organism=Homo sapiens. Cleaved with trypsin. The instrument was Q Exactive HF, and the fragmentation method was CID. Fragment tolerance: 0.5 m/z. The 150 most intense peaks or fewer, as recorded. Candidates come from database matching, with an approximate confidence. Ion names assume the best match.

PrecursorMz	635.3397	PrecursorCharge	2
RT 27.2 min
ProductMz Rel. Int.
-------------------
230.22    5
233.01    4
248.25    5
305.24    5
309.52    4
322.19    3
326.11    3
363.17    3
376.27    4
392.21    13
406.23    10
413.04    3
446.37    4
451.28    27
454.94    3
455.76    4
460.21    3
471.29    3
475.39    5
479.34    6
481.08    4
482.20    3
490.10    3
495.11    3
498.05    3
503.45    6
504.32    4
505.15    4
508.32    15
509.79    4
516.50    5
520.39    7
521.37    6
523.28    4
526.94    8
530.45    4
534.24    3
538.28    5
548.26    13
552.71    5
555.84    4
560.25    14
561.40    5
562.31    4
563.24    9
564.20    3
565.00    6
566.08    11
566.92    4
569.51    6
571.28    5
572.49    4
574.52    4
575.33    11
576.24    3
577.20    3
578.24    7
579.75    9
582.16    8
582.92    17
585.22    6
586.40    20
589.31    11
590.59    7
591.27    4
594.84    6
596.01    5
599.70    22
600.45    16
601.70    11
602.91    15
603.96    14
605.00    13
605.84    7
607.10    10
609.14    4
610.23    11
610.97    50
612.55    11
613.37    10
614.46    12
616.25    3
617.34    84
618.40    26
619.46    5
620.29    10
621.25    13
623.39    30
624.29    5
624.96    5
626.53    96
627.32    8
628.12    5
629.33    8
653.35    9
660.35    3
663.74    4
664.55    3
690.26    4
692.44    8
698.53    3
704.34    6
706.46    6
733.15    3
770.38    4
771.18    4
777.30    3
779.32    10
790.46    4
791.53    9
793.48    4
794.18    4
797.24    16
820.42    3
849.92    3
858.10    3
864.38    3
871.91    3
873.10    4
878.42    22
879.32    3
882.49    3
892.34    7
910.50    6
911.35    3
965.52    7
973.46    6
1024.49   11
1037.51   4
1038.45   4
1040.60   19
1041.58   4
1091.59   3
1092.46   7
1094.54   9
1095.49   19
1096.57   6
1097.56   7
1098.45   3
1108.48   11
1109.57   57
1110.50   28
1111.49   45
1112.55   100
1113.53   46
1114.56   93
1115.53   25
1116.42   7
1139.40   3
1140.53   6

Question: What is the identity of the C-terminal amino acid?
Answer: Residue: arginine (R).

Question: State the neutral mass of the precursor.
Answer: M = (m/z − 1.00728) × 2 = 1268.665 Da.

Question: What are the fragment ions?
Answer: {"392.21": "b1", "451.28": "a2", "538.28": "a3", "548.26": "b3-H2O", "560.25": "y5", "561.40": "y5 iso1", "617.34": "y6", "618.40": "y6 iso1", "626.53": "precursor-H2O²⁺", "653.35": "b4", "704.34": "y7", "779.32": "b6-H2O", "797.24": "b6", "878.42": "y9", "879.32": "y9 iso1", "910.50": "b7", "911.35": "b7 iso1", "1024.49": "b8", "1095.49": "b9", "1096.57": "b9 iso1"}

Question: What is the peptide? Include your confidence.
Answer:
1. [+304.2071]-SSSSGSLNAR (prob. 99%)

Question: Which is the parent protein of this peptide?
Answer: Coiled-coil domain-containing protein 186 (CCDC186, Q7Z3E2), residues 724 to 733.

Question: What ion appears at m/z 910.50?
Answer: The peak at m/z 910.50 is b7: the first 7 residues (SSSSGSL), charge 1+.

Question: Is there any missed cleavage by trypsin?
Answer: No missed cleavages.

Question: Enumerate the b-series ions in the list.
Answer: b1, b4, b6, b7, b8 and b9.